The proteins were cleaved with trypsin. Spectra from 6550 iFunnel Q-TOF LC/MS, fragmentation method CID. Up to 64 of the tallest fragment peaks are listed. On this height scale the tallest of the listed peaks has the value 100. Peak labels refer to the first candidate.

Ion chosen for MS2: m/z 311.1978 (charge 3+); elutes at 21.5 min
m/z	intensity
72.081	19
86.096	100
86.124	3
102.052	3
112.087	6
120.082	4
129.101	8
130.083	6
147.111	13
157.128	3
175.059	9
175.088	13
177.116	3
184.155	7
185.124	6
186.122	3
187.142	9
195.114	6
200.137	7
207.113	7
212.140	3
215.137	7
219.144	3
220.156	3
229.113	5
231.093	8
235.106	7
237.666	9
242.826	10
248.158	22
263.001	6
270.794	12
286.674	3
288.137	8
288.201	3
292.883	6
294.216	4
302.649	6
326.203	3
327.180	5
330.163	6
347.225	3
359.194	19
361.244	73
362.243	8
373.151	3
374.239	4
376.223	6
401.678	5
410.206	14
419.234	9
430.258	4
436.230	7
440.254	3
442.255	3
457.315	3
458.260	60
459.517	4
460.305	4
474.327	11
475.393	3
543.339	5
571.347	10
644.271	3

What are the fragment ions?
[(147.111, "y1 +K"), (248.158, "y2 +T"), (361.244, "y3 +L"), (474.327, "y4 +L"), (237.666, "y4++"), (359.194, "b3 +KTE"), (458.260, "b4 +V"), (571.347, "b5 +L"), (129.101, "y1-H2O"), (212.140, "b2-H2O"), (440.254, "b4-H2O"), (187.142, "int. LT-CO"), (215.137, "int. LT"), (330.163, "int. TEV"), (72.081, "V immonium"), (86.096, "L/I immonium")]

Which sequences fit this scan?
1. KTEVLLTK (confidence 95%)

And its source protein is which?
Proteasome subunit beta (L484_017699, W9SWZ3, Morus notabilis), residues 247 to 254.

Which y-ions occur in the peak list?
y1, y2, y3 and y4.

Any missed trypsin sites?
Number missed: 1, directly after K1.